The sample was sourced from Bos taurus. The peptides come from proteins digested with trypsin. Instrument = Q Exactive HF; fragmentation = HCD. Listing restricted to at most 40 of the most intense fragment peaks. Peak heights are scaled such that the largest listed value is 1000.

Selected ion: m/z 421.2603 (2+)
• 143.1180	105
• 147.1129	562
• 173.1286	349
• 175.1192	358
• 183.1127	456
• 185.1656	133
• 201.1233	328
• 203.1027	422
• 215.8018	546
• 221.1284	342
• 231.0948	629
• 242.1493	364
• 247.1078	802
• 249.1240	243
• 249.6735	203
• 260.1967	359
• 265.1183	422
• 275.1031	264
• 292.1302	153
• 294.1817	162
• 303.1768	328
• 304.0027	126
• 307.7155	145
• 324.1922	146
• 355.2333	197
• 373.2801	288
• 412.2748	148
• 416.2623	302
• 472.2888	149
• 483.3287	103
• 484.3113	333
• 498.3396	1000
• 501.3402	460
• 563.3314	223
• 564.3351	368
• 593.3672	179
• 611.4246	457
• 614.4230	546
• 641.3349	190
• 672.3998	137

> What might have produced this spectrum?
TELPIIR
Estimated probability: 90%

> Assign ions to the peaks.
175.1192 (y1+); 203.1027 (a2+); 231.0948 (b2+); 249.6735 (y4++); 498.3396 (y4+); 611.4246 (y5+)

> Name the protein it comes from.
Long-chain-fatty-acid--CoA ligase ACSBG1 (ACSBG1, Q2KHW5), residues 572 to 578 (other genes whose proteins hold it: 2).